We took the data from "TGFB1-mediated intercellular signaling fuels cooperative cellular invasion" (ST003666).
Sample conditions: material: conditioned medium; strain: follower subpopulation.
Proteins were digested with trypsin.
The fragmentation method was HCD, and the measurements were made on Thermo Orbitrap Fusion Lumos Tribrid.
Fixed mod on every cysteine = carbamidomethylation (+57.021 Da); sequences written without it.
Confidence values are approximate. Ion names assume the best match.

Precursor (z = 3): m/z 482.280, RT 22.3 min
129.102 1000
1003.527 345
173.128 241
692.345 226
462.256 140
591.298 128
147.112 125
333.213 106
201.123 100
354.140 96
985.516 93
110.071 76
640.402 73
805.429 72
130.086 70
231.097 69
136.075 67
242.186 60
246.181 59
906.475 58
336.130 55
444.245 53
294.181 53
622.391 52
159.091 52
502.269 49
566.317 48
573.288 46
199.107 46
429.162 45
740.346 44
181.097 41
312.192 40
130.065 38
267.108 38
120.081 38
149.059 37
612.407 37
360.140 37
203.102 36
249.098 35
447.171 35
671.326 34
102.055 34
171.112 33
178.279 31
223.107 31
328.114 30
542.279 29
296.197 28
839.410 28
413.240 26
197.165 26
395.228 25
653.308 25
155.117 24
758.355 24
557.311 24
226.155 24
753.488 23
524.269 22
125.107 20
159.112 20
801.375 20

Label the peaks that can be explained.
[(147.112, "y1 +K"), (246.181, "y2 +V"), (333.213, "y3 +S"), (462.256, "y4 +E"), (591.298, "y5 +E"), (692.345, "y6 +T"), (805.429, "y7 +L"), (906.475, "y8 +T"), (1003.527, "y9 +P"), (502.269, "y9++"), (566.317, "y10++ +K"), (201.123, "b2 +LS"), (640.402, "b6"), (753.488, "b7 +L"), (129.102, "y1-H2O"), (130.086, "y1-NH3"), (444.245, "y4-H2O"), (573.288, "y5-H2O"), (985.516, "y9-H2O"), (557.311, "y10-H2O++"), (296.197, "b3-H2O"), (622.391, "b6-H2O"), (312.192, "b6-NH3++"), (173.128, "a2"), (612.407, "a6"), (171.112, "internal PT-CO"), (181.097, "internal PT-H2O"), (199.107, "internal PT"), (203.102, "internal TE-CO"), (226.155, "internal KP"), (231.097, "internal TE"), (242.186, "internal LK"), (360.140, "internal TEE"), (413.240, "internal PTLT"), (447.171, "internal TEES"), (542.279, "internal PTLTE"), (671.326, "internal PTLTEE"), (102.055, "E immonium")]

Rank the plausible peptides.
LSLKPTLTEESVK
Probability: 99%
Competing matches: none

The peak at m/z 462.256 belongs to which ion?
At m/z 462.256: y4, corresponding to the last 4 residues (ESVK), charge 1+.

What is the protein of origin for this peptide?
Cadherin-2 (CDH2, P19022), residues 121 to 133.

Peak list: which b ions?
b2, b6 and b7.